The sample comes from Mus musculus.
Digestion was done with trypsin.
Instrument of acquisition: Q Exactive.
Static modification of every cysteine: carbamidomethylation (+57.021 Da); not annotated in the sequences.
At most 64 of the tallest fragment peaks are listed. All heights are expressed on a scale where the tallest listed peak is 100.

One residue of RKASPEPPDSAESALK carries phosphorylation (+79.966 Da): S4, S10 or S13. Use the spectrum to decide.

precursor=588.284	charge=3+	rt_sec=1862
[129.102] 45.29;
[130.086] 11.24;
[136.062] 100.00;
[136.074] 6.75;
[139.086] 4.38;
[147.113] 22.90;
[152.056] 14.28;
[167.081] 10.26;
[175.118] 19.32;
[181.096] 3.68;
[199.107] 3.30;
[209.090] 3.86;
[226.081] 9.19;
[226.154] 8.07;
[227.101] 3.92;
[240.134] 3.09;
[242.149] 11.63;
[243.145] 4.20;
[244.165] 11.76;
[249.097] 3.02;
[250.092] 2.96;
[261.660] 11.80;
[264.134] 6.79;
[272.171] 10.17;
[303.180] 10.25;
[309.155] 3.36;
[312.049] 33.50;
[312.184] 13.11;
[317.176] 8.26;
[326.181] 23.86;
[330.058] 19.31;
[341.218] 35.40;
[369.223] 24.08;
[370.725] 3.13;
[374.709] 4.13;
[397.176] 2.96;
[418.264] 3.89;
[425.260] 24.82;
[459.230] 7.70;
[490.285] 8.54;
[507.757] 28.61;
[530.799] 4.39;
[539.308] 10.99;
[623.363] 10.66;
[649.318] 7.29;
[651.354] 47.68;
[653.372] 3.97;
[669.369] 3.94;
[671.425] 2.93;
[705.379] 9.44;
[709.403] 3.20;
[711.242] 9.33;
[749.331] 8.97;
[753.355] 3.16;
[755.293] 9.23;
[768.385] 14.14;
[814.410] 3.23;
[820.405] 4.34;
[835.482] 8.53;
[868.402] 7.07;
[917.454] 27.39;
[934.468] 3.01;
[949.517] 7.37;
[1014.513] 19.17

It is on S4, making the peptide RKAS[+79.9663]PEPPDSAESALK. A fit to y10^2+ at 507.757, y9 at 917.454 and y10 at 1014.513 is obtained with S4 and not with S10. Take y10^2+ at 507.757, y9 at 917.454 and y10 at 1014.513: this evidence fits S4 and not S13.

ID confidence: 99%
Marked peaks: 129.102 (y1-H2O), 130.086 (y1-NH3), 147.113 (y1), 261.660 (b5-H3PO4^2+), 326.181 (b6-H3PO4^2+), 374.709 (b7-H3PO4^2+), 418.264 (y4), 425.260 (b4-H3PO4), 459.230 (y9^2+), 507.757 (y10^2+), 651.354 (b6-H3PO4), 705.379 (y7), 749.331 (b6), 820.405 (y8), 917.454 (y9), 1014.513 (y10)